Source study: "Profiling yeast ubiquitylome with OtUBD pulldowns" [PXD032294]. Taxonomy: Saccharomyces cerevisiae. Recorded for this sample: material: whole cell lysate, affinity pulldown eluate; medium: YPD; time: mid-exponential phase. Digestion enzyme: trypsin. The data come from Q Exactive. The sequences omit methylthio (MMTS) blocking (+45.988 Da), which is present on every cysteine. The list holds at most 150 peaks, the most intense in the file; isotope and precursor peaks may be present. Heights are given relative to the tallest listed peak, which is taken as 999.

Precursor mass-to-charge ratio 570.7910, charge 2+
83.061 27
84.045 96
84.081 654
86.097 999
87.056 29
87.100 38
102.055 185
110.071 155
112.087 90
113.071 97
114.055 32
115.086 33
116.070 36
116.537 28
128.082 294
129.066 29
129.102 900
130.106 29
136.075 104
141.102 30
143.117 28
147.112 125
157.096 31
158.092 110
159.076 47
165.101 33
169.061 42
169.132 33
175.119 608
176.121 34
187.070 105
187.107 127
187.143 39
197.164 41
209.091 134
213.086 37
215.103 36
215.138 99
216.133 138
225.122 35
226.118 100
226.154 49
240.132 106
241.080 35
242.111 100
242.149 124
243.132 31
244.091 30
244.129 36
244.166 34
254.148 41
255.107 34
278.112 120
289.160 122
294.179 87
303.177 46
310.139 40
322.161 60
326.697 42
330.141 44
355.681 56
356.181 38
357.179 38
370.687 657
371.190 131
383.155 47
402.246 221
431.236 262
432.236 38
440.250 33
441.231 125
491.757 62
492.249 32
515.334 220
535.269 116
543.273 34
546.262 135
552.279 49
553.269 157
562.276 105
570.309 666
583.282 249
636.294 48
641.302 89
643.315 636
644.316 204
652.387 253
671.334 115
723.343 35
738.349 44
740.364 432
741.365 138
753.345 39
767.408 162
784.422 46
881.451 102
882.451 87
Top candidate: ASTNDHILNR, 99%
PTMs: none
Molecular formula: C46H77N17O17
Error: -0.8 ppm
Matched intensity: 30%
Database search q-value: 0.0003
Source protein: Nucleoporin NUP145 (NUP145, P49687)
Location: 1126-1135
Protein's organism: Saccharomyces cerevisiae
Stretches of unproven order: none
Assigned peaks:
immonium L/I: 86.097
immonium N: 87.056
immonium L/I 13C: 87.100
immonium H: 110.071
immonium R-NH3: 112.087
y1-NH3: 158.092
b2: 159.076
y1: 175.119
y1 13C: 176.121
b3-H2O: 242.111
y2: 289.160
y5++: 326.697
y3: 402.246
y7++: 441.231
y8++: 491.757
y4: 515.334
y9++: 535.269
p-NH3++: 562.276
y5: 652.387
y6: 767.408
y7: 881.451
y7 13C: 882.451